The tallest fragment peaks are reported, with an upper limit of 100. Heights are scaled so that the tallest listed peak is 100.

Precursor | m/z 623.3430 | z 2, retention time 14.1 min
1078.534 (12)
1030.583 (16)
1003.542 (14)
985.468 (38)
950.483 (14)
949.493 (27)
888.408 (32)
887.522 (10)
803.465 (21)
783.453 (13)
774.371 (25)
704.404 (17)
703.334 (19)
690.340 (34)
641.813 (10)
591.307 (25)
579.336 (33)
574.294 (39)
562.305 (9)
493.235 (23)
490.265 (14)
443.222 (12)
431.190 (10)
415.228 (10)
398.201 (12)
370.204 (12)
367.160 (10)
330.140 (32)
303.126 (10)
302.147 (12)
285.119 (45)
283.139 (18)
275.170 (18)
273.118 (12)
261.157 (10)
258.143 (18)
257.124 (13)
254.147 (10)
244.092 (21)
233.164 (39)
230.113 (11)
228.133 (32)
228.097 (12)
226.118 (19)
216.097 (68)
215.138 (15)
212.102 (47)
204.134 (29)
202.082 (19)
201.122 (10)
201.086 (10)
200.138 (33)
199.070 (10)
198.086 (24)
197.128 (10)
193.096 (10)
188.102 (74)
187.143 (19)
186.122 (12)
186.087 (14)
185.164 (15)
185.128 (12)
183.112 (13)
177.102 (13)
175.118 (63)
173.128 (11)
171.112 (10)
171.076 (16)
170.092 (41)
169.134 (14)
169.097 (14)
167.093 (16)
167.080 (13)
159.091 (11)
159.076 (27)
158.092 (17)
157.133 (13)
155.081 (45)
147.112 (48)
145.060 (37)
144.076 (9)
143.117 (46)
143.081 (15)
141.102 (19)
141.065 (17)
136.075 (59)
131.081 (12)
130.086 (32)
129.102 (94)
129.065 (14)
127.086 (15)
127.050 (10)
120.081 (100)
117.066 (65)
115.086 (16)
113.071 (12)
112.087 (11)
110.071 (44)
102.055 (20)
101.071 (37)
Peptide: [Carbamidomethyl]-SAGGIVLTGSAAGK (confidence 0.90)
Formula: C52H92N16O19 | Precursor mass error: -0.8 ppm | Matched intensity: 33% | Bonds covered: 10 of 13 | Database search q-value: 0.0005 | Precursor neutral mass: 1244.671 Da | Residues the ladder does not order: V6-L7, G9-A11
Interpreted peaks: [(117.066, "a_1"), (129.102, "y_1-H2O"), (130.086, "y_1-NH3"), (145.060, "b_1"), (147.112, "y_1"), (186.087, "AGG internal"), (186.122, "y_2-H2O"), (188.102, "a_2"), (198.086, "b_2-H2O"), (204.134, "y_2"), (212.102, "SAA-H2O internal"), (216.097, "b_2"), (228.133, "GGI internal"), (230.113, "SAA internal"), (258.143, "y_3-NH3"), (273.118, "b_3"), (275.170, "y_3"), (302.147, "a_4"), (330.140, "b_4"), (415.228, "y_5-H2O"), (443.222, "b_5"), (490.265, "y_6"), (591.307, "y_7"), (803.465, "y_9"), (1030.583, "y_12")]

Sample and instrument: Enzymatic digestion was performed using trypsin. The peptide ions were fragmented by HCD; the mass spectrometer was Q Exactive HF.